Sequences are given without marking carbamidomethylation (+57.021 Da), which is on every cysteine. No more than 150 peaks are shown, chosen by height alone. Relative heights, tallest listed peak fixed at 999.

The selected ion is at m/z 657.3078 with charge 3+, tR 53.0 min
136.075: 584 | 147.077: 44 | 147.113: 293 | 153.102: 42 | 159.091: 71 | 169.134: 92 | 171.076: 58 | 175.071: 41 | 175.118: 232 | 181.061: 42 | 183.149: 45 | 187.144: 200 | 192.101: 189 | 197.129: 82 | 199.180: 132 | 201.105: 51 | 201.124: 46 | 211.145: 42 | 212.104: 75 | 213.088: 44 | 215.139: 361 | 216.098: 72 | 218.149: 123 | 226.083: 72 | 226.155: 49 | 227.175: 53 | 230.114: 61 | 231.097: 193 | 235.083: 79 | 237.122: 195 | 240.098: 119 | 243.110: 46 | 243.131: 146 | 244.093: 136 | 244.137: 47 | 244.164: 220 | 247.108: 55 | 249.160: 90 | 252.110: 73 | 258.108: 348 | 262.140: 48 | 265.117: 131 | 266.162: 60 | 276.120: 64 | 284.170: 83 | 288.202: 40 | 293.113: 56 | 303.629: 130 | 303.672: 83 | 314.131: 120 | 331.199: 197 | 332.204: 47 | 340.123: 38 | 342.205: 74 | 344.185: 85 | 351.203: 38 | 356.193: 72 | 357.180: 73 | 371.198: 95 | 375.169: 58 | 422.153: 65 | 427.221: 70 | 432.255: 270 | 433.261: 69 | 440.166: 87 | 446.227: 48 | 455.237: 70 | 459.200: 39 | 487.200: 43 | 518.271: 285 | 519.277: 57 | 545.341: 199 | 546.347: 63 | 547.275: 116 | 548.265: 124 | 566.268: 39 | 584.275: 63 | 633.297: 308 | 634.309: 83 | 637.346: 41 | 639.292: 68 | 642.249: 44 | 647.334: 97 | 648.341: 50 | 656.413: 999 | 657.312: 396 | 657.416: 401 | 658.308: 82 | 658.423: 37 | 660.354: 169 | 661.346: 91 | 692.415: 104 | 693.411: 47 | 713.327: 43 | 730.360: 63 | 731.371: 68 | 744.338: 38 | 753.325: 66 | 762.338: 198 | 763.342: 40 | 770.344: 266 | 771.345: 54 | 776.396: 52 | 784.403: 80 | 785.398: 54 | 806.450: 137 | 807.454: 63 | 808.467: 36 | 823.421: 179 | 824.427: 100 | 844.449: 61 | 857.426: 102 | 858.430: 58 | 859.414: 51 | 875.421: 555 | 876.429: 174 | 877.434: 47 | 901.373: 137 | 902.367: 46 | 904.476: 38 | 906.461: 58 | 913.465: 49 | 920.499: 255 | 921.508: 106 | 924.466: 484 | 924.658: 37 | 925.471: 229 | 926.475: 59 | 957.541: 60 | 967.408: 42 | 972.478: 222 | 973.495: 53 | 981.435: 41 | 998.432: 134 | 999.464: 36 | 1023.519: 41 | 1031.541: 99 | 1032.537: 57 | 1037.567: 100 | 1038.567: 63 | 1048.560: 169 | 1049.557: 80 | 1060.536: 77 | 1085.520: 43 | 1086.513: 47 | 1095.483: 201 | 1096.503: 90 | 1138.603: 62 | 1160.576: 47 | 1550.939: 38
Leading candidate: LEDFRVDPPMGEEGNHK, probability 0.99
Monoisotopic mass: 1968.9000 Da
Mass error: +0.8 ppm
Bond coverage: 10 of 16
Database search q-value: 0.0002
From protein: La-related protein 1 (LARP1, Q6PKG0)
Organism: Homo sapiens
Observed mass: 1968.902 Da
Stretches of unproven order: L1-E2, D3-D7, G14-N15
Peak labels: y1 147.113, a2 215.139, b2 243.131, b2 isotope 244.137, y2-H2O 266.162, y2 284.170, y4 455.237, internal DFRV 518.271, internal DFRV isotope 519.277, y5-H2O 566.268, y5 584.275, y6 713.327, y7-NH3 753.325, y7 770.344, y7 isotope 771.345, b7-H2O 857.426, b7-H2O isotope 858.430, b7 875.421, b7 isotope 876.429, b7 2nd isotope 877.434, y8 901.373, b8 972.478, y9 998.432, y10 1095.483

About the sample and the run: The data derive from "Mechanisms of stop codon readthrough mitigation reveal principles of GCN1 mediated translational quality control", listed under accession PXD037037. Species listed for the study: Caenorhabditis elegans and Homo sapiens. Digestion enzyme: trypsin. These are HCD spectra acquired on Q Exactive HF.